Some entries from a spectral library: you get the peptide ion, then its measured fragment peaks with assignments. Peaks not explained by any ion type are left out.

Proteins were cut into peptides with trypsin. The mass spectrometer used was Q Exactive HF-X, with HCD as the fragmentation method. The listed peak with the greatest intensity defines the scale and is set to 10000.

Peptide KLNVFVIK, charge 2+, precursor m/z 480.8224
120.083   5918 F immonium,
129.104   10000 y1-H2O+,
130.088   2961 y1-NH3+,
147.115   5308 y1+,
242.190   594 b2+,
260.200   1515 y2+,
339.208   873 b3-NH3+,
361.191   1062 int(NVF),
460.261   1017 int(NVFV),
472.308   1760 prec-NH3++,
506.340   620 y4+,
602.375   839 b5+,
684.424   826 b6-NH3+,
701.444   1747 b6+,
719.455   2324 y6+,
832.540   2156 y7+
How sure: near certain, 99%

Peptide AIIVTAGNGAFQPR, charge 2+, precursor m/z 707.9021
120.083   2144 F immonium,
157.136   2752 a2+,
185.131   6971 b2+,
185.168   2826 int(IV-CO),
213.163   1972 int(IV),
272.174   2894 y2+,
298.216   8593 b3+,
314.213   1488 int(IVT),
383.216   1236 y3-NH3+,
397.288   1308 b4+,
400.238   1205 y3+,
547.306   2147 y4+,
675.366   2408 y6+,
789.404   1803 y7+,
846.434   9665 y8+,
917.476   6003 y9+,
1018.522   10000 y10+,
1117.586   5341 y11+
How sure: near certain, 99%

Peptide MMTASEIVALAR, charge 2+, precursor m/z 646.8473
104.055   3232 M immonium,
145.099   981 int(TA-CO),
173.095   1022 int(TA),
175.121   2369 y1+,
235.096   7036 a2+,
246.160   869 y2+,
263.091   4280 b2+,
346.130   1815 b3-H2O+,
359.244   966 y3+,
364.140   2042 b3+,
417.168   919 b4-H2O+,
430.283   2627 y4+,
506.798   1069 y10-H2O++,
529.353   3887 y5+,
642.439   3340 y6+,
771.484   2742 y7+,
858.516   7617 y8+,
929.553   5190 y9+,
1030.602   10000 y10+,
1161.646   1277 y11+
How sure: near certain, 99%

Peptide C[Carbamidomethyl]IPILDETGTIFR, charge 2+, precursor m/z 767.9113
120.082   333 F immonium,
133.045   371 a1+,
175.121   814 y1+,
183.152   2980 int(IP-CO),
199.183   1948 int(IL-CO),
211.147   2444 int(IP),
227.178   1378 int(IL),
246.130   10000 a2+,
274.126   2201 b2+,
324.233   640 int(IPI),
439.263   528 int(PILD),
593.350   541 y5+,
631.352   3619 y11++,
694.398   767 y6+,
823.442   972 y7+,
938.471   2144 y8+,
1051.555   3371 y9+,
1164.646   595 y10+,
1261.696   6698 y11+
How sure: near certain, 99%

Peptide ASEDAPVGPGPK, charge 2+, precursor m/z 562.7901
102.057   1787 E immonium,
129.104   10000 y1-H2O+,
130.088   1762 y1-NH3+,
131.083   1009 a2+,
141.067   964 b2-H2O+,
147.115   2469 y1+,
159.079   1882 b2+,
270.113   922 b3-H2O+,
326.200   1460 y7++,
332.111   1246 int(SED),
403.150   964 b4+,
455.267   2057 y5+,
651.391   7554 y7+,
722.430   2089 y8+,
837.457   3461 y9+,
966.506   1013 y10+
How sure: near certain, 99%